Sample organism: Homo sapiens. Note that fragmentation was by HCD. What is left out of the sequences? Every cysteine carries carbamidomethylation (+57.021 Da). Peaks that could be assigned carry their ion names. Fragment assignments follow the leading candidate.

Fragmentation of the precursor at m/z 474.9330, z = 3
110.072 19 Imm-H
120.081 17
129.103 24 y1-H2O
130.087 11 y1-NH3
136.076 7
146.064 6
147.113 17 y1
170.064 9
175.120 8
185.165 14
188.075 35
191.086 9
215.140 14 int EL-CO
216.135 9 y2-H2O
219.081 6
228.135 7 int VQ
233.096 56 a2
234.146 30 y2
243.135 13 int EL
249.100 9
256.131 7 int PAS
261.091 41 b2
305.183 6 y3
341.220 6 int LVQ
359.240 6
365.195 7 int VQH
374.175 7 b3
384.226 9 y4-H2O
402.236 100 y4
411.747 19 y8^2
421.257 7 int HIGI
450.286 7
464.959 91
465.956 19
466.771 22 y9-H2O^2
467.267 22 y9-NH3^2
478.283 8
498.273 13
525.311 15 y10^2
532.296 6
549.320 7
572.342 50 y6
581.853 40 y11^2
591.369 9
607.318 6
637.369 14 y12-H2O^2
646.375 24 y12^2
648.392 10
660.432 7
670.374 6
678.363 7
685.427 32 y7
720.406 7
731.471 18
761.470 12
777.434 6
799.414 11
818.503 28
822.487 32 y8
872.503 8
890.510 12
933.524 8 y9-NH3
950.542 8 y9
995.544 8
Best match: MELVQHIGIPASK
Confidence in the match: 99%
Runners-up: none found
Mods: none
Molecular formula: C63H107N17O18S
Precursor mass error: +5.0 ppm
Species: Homo sapiens
Precursor neutral mass: 1421.777 Da
Order not shown by the fragments: G8-I9